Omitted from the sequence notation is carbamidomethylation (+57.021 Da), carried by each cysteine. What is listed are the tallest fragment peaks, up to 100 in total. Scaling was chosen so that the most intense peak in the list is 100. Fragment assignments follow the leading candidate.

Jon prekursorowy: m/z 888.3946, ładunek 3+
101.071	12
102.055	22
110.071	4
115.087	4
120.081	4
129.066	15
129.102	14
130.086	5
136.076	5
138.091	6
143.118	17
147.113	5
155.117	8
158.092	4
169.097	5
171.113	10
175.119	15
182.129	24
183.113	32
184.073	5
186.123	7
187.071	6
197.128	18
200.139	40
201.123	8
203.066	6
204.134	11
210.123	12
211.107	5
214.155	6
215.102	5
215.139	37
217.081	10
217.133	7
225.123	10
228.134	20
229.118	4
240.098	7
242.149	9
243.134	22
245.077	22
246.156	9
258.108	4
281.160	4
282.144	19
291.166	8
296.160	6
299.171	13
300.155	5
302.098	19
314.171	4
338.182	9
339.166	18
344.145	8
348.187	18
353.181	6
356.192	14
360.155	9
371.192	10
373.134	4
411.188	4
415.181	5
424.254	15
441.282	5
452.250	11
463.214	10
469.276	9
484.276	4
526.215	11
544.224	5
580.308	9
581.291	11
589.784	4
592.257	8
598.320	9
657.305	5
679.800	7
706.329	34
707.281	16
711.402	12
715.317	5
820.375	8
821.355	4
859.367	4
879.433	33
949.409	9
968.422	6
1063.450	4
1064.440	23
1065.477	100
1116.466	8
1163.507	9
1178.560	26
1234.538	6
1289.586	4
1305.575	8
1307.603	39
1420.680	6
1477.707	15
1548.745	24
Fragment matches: {"y1": 147.113, "y2": 204.134, "y3": 291.166, "y4": 348.187, "y5": 463.214, "y6": 592.257, "y7": 707.281, "y8": 820.375, "y9": 949.409, "y10": 1064.440, "y11": 1163.507, "y12": 1234.538, "y13": 1305.575, "b2": 243.134, "b3": 314.171, "b5": 544.224, "b6": 657.305, "b8": 859.367, "b10": 1116.466, "y1-H2O": 129.102, "y1-NH3": 130.086, "y2-H2O": 186.123, "b2-H2O": 225.123, "b3-H2O": 296.160, "b4-H2O": 411.188, "b5-H2O": 526.215, "a1": 102.055, "a2": 215.139, "int(AAV)": 242.149, "int(IAD)": 300.155, "int(ADD)": 302.098, "int(DDL)": 344.145, "int(EQL-H2O)": 353.181, "int(EQL)": 371.192, "int(DEQ)": 373.134, "int(IADD)": 415.181, "imm. Q": 101.071}
Best match: EIADDLSDEQLEAAVDEIDEDGSGK [99%]
Modifications: none
Molecular formula: C108H171N27O51
Error: +0.1 ppm
Backbone bonds with an ion: 19 of 24
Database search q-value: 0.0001
Protein match: BMA-PAT-10, isoform c (Bma-pat-10, A0A1I9G673)
Location: 140-164
Observed mass: 2662.162 Da
Order taken from the database: E1-I2, S7-D8, E9-Q10, L11-E12
Apparently also in the isolation window: QVAGIELPFDSCNVAR, charge 2, m/z 888.44; its peaks: y1 175.119, b2 228.134, y2 246.156, b3 299.171, b4 356.192, b5 469.276, b6 598.320, y6 706.329, b7 711.402, y7 821.355, y8 968.422, y9 1065.477, y10 1178.560, y11 1307.603, y12 1420.680, y13 1477.707, y14 1548.745

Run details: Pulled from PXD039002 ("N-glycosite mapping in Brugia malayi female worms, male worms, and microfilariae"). The analysed material came from Brugia malayi. Sample details: material: whole worms; time: adult male; treatment: PNGase F deglycosylation in 18O water; extract: total tryptic peptides (no enrichment). Protease for the digest: trypsin. Recorded on Q Exactive.